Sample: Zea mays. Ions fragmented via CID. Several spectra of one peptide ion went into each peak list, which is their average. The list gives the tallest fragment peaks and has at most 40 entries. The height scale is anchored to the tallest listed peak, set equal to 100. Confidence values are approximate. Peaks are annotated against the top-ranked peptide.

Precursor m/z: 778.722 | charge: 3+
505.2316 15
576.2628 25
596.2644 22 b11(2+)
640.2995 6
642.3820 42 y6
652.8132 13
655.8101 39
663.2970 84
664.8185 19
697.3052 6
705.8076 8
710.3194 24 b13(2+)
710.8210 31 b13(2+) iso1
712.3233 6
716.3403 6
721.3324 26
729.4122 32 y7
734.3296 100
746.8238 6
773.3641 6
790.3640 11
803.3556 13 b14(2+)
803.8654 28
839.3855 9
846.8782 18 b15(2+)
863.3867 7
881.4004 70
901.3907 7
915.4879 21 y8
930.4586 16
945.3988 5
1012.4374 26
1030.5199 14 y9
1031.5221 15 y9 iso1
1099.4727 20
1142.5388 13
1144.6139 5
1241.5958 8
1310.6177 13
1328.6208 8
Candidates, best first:
1) VFSGHKDEGYAIDWSPLVTGR	90%
Elemental formula: C106H156N28O32; Calculated monoisotopic mass: 2333.1440 Da